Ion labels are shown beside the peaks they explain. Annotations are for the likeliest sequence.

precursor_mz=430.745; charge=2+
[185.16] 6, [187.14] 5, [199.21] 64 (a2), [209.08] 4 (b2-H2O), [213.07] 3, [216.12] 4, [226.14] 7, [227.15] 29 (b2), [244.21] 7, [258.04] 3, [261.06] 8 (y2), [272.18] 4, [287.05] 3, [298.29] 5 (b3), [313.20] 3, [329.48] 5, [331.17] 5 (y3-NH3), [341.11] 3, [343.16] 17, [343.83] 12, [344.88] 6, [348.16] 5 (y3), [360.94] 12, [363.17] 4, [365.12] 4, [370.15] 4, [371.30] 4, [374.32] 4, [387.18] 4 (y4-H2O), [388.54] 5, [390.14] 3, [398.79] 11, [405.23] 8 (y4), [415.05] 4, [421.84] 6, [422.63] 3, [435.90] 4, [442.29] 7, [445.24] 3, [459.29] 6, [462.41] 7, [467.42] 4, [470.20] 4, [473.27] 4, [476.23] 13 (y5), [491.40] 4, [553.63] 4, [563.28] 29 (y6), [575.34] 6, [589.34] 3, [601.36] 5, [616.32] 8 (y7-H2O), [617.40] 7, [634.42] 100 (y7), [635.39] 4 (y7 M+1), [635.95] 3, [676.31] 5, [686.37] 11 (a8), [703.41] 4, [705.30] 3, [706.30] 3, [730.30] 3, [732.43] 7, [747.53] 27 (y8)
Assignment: LLASAGSNK (near certain)
Matched intensity: 56%
Cleavages seen: 7 of 8
Source protein: Ribosome quality control complex subunit NEMF (Nemf, Q8CCP0)
Neutral mass: 859.475 Da

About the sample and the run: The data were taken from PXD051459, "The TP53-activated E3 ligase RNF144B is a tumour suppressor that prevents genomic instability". Sample from Mus musculus. The protease here was trypsin. Peptides were fragmented with HCD and the spectra were recorded on Orbitrap Eclipse. MS2 resolution: low (0.5 m/z tolerance).